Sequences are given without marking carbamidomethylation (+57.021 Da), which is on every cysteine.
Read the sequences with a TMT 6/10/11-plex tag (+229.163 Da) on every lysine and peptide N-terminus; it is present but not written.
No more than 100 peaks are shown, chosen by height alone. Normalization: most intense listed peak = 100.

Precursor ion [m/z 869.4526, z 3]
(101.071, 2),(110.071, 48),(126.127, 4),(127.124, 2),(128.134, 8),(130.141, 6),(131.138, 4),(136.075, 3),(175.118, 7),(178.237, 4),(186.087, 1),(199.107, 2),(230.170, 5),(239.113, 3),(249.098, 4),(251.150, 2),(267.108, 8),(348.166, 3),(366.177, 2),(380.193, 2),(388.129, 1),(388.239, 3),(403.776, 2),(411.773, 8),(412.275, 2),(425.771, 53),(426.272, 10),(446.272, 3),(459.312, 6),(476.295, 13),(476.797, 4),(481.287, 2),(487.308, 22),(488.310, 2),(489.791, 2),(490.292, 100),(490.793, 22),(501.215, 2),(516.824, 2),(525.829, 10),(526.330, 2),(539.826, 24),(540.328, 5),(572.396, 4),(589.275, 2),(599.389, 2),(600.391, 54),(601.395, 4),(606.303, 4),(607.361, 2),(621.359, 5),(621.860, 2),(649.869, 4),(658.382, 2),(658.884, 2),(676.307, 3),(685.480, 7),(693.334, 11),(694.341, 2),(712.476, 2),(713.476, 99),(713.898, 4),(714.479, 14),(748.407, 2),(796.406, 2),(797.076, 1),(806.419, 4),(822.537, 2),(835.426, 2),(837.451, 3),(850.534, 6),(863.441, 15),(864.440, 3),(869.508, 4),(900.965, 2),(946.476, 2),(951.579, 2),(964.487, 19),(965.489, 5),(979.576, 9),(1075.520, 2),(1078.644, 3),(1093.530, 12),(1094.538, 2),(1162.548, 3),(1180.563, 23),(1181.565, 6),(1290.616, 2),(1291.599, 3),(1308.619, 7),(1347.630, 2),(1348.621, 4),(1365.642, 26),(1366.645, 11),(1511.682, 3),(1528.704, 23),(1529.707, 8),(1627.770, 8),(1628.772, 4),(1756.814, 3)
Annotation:
101.071,imm. Q
110.071,imm. H
126.127,tag reporter
127.124,tag reporter
128.134,tag reporter
130.141,tag reporter
131.138,tag reporter
136.075,imm. Y
175.118,y1
186.087,GQ internal
230.170,tag ion
239.113,HE-CO internal
249.098,HE-H2O internal
251.150,LH internal
267.108,HE internal
348.166,HEV-H2O internal
366.177,HEV internal
380.193,LHE internal
388.239,b2
425.771,b6++
426.272,b6++ 13C
446.272,y4
459.312,a3
481.287,b7-H2O++
487.308,b3
488.310,b3 13C
490.292,b7++
490.793,b7++ 13C
539.826,b8++
540.328,b8++ 13C
572.396,a4
589.275,y5-NH3
600.391,b4
601.395,b4 13C
606.303,y5
621.359,b9++
621.860,b9++ 13C
649.869,b10++
676.307,y6-NH3
685.480,a5
693.334,y6
694.341,y6 13C
713.476,b5
713.898,b11++
714.479,b5 13C
748.407,b12-H2O++
806.419,y7
822.537,a6
850.534,b6
863.441,y8
864.440,y8 13C
900.965,b15++
946.476,y9-H2O
951.579,a7
964.487,y9
965.489,y9 13C
979.576,b7
1075.520,y10-H2O
1078.644,b8
1093.530,y10
1094.538,y10 13C
1162.548,y11-H2O
1180.563,y11
1181.565,y11 13C
1290.616,y12-H2O
1291.599,y12-NH3
1308.619,y12
1347.630,y13-H2O
1348.621,y13-NH3
1365.642,y13
1366.645,y13 13C
1511.682,y14-NH3
1528.704,y14
1529.707,y14 13C
1627.770,y15
1628.772,y15 13C
1756.814,y16
First choice: TGVLLHEVYGQSETGISCGTLR
P(correct): 99%
Modifications: only the fixed ones
Formula: C109[13C]4H185N30[15N]O37S
Monoisotopic mass: 2605.3373 Da
Precursor mass error: -0.5 ppm
Cleavages seen: 18 of 21
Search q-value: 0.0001
Protein match: medium-chain acyl-CoA ligase (ACSM1, A0ABI7Z394)
Neutral mass: 2605.336 Da
Residues the ladder does not order: T1-G2, G19-L21

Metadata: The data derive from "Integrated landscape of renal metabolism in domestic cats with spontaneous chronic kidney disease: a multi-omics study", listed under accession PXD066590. Origin (species): Felis catus. Recorded for this sample: material: kidney medulla. Proteins were digested with trypsin. Acquisition instrument: Orbitrap Fusion Lumos.